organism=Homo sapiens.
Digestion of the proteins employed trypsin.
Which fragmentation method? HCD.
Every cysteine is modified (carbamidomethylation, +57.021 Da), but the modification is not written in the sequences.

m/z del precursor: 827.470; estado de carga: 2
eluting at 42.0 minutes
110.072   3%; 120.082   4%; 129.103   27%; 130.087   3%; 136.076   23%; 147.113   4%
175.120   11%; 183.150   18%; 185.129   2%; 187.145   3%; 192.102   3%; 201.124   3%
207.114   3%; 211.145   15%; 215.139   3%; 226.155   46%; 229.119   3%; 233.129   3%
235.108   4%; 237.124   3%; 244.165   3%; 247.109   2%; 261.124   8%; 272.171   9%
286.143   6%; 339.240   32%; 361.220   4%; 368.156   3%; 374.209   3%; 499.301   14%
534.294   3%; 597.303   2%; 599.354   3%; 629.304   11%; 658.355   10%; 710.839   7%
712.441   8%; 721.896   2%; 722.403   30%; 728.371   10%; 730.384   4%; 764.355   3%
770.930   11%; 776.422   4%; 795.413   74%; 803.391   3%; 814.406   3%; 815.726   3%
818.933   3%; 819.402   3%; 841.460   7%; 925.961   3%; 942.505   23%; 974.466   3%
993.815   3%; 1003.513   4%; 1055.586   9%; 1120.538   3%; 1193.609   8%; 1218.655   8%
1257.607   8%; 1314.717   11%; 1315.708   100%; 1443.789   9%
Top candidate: LPKPYITINN(deam)LNPR (0.95)
Chemical formula: C76H124N20O21
Backbone bonds with an ion: 11 of 13
Residues the ladder does not order: N9-N10, L11-N12
Peak identities:
175.120	y1 +R
272.171	y2 +P
499.301	y4 +LN
728.371	y6 +NN(deam)
841.460	y7 +I
942.505	y8 +T
1055.586	y9 +I
1218.655	y10 +Y
1315.708	y11 +P
658.355	y11++
1443.789	y12 +K
722.403	y12++
770.930	y13++ +P
211.145	b2 +LP
339.240	b3 +K
599.354	b5 +PY
712.441	b6 +I
597.303	y5-NH3
183.150	a2
187.145	IT-CO internal
201.124	N(deam)L-CO internal
215.139	IT internal
226.155	PK internal
229.119	N(deam)L internal
233.129	PY-CO internal
261.124	PY internal
374.209	PYI internal
136.076	imm(Y)